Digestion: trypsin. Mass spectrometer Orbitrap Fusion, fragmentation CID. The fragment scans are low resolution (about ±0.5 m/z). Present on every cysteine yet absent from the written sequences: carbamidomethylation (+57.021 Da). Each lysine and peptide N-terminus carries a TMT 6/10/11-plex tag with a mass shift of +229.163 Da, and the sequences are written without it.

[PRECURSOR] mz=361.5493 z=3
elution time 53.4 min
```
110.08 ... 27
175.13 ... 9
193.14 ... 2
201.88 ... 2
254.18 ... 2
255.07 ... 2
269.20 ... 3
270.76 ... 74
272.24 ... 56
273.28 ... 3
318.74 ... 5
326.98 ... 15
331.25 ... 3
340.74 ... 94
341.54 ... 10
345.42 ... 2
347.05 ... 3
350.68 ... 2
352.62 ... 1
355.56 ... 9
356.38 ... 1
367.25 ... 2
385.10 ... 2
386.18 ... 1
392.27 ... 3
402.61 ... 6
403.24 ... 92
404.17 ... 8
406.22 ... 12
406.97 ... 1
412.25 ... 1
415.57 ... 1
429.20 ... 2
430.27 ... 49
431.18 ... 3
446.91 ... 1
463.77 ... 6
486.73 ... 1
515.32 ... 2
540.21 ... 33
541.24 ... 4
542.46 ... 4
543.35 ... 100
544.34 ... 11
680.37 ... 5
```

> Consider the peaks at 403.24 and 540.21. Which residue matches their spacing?
gap=136.97; residue=histidine (H); residue mass=137.06

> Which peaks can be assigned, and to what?
mz,ion
175.13,y(1)
272.24,y(2)
403.24,y(3)
540.21,y(4)
270.76,y(4)++
326.98,y(5)++
331.25,b(1)
430.27,b(2)
543.35,b(3)
680.37,b(4)
340.74,b(4)++
406.22,b(5)++
254.18,y(2)-H2O
385.10,y(3)-H2O
515.32,a(3)
355.56,precursor-H2O+++
110.08,immonium H
404.17,y(3) isotope
431.18,b(2) isotope
541.24,y(4) isotope
544.34,b(3) isotope

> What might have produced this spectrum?
TVLHMPR
Confidence in the match: 0.99

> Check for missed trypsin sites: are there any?
No site was missed.

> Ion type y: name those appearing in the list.
y1, y2, y3, y4 and y5.

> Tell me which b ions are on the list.
b1, b2, b3, b4 and b5.